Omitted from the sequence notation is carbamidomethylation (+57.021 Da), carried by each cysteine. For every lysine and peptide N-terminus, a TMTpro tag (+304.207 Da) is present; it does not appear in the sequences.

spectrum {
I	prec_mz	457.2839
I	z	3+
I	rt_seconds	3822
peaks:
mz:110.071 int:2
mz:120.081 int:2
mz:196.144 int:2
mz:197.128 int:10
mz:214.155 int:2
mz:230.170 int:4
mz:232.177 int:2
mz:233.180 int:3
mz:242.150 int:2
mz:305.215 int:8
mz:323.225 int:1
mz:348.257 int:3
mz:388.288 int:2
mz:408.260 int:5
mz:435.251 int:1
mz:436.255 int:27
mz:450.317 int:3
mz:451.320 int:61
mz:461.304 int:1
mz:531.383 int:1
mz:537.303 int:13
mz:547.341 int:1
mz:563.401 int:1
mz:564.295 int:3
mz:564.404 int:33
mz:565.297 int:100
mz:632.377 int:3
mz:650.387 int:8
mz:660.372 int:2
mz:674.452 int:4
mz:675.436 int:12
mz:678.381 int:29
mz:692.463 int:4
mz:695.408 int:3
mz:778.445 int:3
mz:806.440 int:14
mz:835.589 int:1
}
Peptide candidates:
1) MEIGAIK | high, 99%
Formula: C49[13C]14H110N10[15N]4O16S | Calculated monoisotopic mass: 1368.8296 Da | Bond coverage: 5 of 6 | Protein's organism: Rattus norvegicus
Assigned peaks:
451.320: y1
564.404: y2
692.463: y4
436.255: b1
565.297: b2
678.381: b3
806.440: b5
674.452: y4-18
675.436: y4-17
660.372: b3-18
408.260: a1
537.303: a2
650.387: a3
778.445: a5
242.150: IGA internal
305.215: intact tag

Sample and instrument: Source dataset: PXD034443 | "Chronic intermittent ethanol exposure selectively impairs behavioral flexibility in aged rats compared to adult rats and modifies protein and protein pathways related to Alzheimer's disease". The sample was sourced from Rattus norvegicus. Sample details: material: hippocampus; time: aged (70 weeks old at start); tmt mix: ethanol gavage and water gavage rats; fraction: 9. Protein digestion was performed with trypsin. The data come from Q Exactive HF.